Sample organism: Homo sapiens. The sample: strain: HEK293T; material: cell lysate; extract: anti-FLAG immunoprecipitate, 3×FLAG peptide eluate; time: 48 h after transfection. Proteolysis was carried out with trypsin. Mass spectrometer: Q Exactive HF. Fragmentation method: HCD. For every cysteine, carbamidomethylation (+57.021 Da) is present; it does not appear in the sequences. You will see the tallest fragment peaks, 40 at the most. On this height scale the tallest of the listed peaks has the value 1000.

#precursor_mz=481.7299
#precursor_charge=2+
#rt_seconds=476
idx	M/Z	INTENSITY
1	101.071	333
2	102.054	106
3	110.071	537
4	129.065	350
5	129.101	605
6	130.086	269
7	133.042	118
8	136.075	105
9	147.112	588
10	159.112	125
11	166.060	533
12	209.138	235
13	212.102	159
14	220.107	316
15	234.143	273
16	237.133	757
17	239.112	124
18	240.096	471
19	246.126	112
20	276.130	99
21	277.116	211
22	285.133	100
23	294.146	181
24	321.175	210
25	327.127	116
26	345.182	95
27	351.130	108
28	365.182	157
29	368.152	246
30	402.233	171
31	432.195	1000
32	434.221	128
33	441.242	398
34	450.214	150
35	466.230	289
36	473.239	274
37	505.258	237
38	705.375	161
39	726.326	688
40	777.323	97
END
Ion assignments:
y1 +K: 147.112
y2 +S: 234.143
y3 +S: 321.175
y4 +E: 450.214
y6 +FE: 726.326
y7(2+) +H: 432.195
b2 +VH: 237.133
y1-18: 129.101
y1-17: 130.086
a2: 209.138
internal FE: 277.116
internal HF: 285.133
immonium E: 102.054
immonium H: 110.071
Suggested sequence: VHFEESSK
Probability: 0.90
Cleavages seen: 6 of 7 | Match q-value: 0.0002 | Protein: X-ray repair cross-complementing protein 6 (XRCC6, P12956) | Protein positions: 231-238 | Neutral mass: 961.445 Da